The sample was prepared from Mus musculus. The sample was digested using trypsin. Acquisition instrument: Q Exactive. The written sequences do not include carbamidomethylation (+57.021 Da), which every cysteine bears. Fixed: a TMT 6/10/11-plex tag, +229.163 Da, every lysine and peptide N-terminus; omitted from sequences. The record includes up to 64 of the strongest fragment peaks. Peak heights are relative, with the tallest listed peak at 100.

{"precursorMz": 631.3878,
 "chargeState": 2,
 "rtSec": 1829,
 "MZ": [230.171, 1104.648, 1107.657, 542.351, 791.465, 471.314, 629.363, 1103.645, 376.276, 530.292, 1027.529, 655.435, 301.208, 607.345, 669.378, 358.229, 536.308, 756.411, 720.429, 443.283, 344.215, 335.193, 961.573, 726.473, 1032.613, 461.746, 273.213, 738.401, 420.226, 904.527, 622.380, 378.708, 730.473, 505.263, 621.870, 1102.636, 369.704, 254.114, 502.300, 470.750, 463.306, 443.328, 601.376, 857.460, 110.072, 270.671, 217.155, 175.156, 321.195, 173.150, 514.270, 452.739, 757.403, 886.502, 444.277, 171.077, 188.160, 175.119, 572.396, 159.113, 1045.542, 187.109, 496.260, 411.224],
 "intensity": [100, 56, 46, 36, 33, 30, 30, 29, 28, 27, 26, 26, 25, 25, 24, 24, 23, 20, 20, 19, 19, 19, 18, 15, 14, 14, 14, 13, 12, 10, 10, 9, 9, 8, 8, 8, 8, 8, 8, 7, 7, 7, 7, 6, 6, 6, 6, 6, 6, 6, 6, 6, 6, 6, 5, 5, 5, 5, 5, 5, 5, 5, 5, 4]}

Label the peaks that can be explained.
mz,ion
230.171,whole tag
273.213,a1
301.208,b1
358.229,b2
376.276,y1
471.314,b3
536.308,y2
542.351,b4
607.345,y3
622.380,p-H2O 2+
655.435,b5
720.429,y4
726.473,b6
791.465,y5
886.502,b7
961.573,y7

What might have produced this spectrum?
* AGIALACK [firm, 99%]